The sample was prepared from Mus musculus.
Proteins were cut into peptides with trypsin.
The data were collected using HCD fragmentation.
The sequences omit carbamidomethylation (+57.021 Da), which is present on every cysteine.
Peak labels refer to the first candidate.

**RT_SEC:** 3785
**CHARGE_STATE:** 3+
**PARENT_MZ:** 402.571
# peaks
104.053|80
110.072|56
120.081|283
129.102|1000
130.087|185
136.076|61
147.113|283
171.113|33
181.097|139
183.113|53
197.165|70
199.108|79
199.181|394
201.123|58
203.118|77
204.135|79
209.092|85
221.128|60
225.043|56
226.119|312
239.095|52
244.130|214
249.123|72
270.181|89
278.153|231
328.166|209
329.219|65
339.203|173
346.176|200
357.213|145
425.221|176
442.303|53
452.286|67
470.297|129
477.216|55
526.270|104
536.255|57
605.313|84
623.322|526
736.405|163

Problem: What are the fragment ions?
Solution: y1 = 147.113, y2 = 278.153, y3 = 425.221, y4 = 526.270, y5 = 623.322, y6 = 736.405, b4 = 470.297, y1-H2O = 129.102, y1-NH3 = 130.087, y5-H2O = 605.313, b4-H2O = 452.286, a2 = 199.181, a4 = 442.303, PT-CO internal = 171.113, PT-H2O internal = 181.097, PT internal = 199.108, TF-CO internal = 221.128, DK internal = 244.130, TF internal = 249.123, PTF-H2O internal = 328.166, PTF internal = 346.176, LDK internal = 357.213, PTFM internal = 477.216, imm M = 104.053, imm F = 120.081

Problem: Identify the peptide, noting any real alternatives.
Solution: LLDKLPTFMK
P(correct): 0.99

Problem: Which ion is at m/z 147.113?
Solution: You are looking at y1 at m/z 147.113, which corresponds to the last residue (K), charge 1+.

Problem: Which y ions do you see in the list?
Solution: y1, y2, y3, y4, y5 and y6.

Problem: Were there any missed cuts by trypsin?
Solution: It contains 1, located after K4.